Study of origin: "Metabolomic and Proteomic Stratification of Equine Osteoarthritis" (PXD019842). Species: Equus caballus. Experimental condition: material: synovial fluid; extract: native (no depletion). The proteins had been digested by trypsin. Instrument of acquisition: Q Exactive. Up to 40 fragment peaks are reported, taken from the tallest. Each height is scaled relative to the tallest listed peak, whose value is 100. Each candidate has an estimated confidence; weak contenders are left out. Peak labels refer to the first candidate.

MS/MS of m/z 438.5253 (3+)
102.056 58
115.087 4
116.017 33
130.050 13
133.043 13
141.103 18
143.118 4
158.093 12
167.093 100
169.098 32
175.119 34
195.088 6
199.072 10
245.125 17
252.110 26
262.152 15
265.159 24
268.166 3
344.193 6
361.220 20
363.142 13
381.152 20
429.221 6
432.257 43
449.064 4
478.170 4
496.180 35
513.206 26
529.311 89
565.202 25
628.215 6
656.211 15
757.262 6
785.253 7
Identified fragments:
m/z 175.12: y1+ +R
m/z 262.15: y2+ +S
m/z 361.22: y3+ +V
m/z 432.26: y4+ +A
m/z 529.31: y5+ +P
m/z 265.16: y5++
m/z 195.09: b1+ +(cam)-H
m/z 252.11: b2+ +G
m/z 381.15: b3+ +E
m/z 496.18: b4+ +D
m/z 656.21: b5+ +C(cam)
m/z 785.25: b6+ +E
m/z 158.09: y1-NH3+
m/z 245.13: y2-NH3+
m/z 344.19: y3-NH3+
m/z 363.14: b3-H2O+
m/z 478.17: b4-H2O+
m/z 167.09: a1+
m/z 628.22: a5+
m/z 757.26: a6+
m/z 141.10: internal PA-CO
m/z 169.10: internal PA
m/z 268.17: internal PAV
m/z 102.06: immonium E
m/z 133.04: immonium C(cam)
Sequence: (cam)-HGEDC(cam)EPAVSR (leaning); or H(cam)GEDC(cam)EPAVSR (doubtful)
These differ only in where the modification sits.
From protein: Histidine-rich glycoprotein (hrg, A0A915VF08); Measured neutral mass: 1312.554 Da